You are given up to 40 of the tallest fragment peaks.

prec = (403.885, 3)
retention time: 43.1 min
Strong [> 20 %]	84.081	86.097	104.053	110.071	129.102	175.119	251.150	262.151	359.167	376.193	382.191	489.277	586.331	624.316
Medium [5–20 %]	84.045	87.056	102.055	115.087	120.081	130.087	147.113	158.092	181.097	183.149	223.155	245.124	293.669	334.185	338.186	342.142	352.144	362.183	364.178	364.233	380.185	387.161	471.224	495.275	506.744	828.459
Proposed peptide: MLHIEPLNSR - 0.99
PTMs: none
Molecular formula: C52H88N16O15S
Share of listed intensity explained: 76%
Cleavages seen: 7 of 9
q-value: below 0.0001
Protein match: Uncharacterized protein (DPMN_084430, A0A9D3YAR3)
Measured neutral mass: 1208.633 Da
Labelled peaks: 84.045 imm. E-H2O, 86.097 imm. L/I, 87.056 imm. N, 102.055 imm. E, 104.053 imm. M, 110.071 imm. H, 158.092 y1-NH3, 175.119 y1, 223.155 internal-LH-CO, 245.124 y2-NH3, 251.150 internal-LH, 262.151 y2, 293.669 y5 2+, 359.167 y3-NH3, 364.178 b3-H2O, 364.233 internal-LHI, 376.193 y3, 382.191 b3, 489.277 y4, 495.275 b4, 586.331 y5, 624.316 b5, 828.459 y7

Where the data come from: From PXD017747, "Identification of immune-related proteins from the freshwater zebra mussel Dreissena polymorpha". In terms of species, the sample is from Dreissena polymorpha. Cleavage enzyme: trypsin. Instrument = Q Exactive HF.